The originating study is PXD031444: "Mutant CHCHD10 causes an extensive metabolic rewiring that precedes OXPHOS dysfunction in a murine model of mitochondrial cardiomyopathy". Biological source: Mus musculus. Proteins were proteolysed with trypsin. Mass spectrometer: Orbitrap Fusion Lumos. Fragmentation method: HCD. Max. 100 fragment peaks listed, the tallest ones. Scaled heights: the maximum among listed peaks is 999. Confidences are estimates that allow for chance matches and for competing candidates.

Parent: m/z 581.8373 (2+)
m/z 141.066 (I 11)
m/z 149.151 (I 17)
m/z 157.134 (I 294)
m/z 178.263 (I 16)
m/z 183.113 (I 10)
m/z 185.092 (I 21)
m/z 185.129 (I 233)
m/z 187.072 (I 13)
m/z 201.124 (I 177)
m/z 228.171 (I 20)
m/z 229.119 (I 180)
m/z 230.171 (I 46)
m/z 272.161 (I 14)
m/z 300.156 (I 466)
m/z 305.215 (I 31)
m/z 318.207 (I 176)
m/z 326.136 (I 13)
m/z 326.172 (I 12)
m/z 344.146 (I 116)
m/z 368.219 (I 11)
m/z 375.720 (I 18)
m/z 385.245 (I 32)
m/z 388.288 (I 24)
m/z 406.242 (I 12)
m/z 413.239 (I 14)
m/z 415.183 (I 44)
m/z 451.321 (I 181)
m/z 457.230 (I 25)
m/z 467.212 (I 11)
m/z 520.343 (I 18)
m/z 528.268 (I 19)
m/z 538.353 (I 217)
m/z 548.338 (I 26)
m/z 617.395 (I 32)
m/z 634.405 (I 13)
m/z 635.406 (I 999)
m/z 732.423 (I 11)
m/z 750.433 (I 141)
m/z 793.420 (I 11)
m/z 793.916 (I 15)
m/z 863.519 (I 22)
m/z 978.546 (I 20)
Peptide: ALDLDPSK(+304.21) (prob. 0.99)
Mods: a TMTpro tag on K8; Elemental formula: C45[13C]7H88N10[15N]2O17; Calculated mass: 1161.6566 Da; Error: +3.0 ppm; Intensity explained: 87%; Cleavages seen: 6 of 7; Source protein: 3-ketoacyl-CoA thiolase, mitochondrial (Acaa2, Q8BWT1)
Fragment matches: y1 +K(+304.21) 451.32; y2 +S 538.35; y3 +P 635.41; y4 +D 750.43; y4^2+ 375.72; y5 +L 863.52; y6 +D 978.55; b2 +AL 185.13; b3 +D 300.16; b4 +L 413.24; b5 +D 528.27; y2-18 520.34; y3-18 617.40; y4-18 732.42; a2 157.13; a3 272.16; a4 385.25; internal PS 185.09; internal LD-28 201.12; internal LD 229.12; internal LDP 326.17; internal DLD 344.15; internal LDLD 457.23; intact tag 305.22